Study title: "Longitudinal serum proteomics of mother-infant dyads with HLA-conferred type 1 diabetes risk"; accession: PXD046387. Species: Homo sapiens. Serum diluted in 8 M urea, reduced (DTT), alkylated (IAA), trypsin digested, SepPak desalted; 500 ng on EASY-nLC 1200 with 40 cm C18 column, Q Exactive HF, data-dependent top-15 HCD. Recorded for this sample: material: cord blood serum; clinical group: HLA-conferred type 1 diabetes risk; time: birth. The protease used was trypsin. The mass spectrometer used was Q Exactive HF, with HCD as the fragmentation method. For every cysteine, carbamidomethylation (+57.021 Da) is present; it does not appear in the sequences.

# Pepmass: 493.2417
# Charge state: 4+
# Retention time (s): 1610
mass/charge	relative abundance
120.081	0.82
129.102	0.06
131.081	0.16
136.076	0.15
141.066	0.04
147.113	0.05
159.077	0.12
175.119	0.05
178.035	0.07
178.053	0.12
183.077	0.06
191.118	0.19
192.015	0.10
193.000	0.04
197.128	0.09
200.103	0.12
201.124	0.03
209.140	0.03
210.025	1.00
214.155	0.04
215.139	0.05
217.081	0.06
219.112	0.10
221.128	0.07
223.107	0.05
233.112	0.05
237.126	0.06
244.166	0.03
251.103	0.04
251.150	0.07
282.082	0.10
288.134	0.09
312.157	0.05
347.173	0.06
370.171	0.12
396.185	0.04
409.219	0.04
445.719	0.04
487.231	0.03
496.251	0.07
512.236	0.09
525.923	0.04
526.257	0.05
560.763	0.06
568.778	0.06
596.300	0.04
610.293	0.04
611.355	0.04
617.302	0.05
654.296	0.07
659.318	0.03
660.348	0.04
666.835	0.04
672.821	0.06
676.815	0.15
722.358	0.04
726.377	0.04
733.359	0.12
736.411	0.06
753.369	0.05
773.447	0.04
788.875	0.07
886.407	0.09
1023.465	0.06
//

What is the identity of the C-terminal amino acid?
Aspartate (D)

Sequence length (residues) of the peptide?
Residues: 17.

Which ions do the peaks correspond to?
120.081 is imm F; 131.081 is a2; 141.066 is b2-H2O; 159.077 is b2; 233.112 is y2; 288.134 is b3-H2O; 347.173 is int FAQ; 370.171 is y3; 487.231 is b5-H2O; 512.236 is y8 2+; 568.778 is y9 2+; 611.355 is y5; 676.815 is y11 2+; 726.377 is y6; 733.359 is y12 2+; 788.875 is y13-NH3 2+; 886.407 is y7; 1023.465 is y8

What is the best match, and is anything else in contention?
GTFAQLSELHCDKLHVD
Confidence: 99%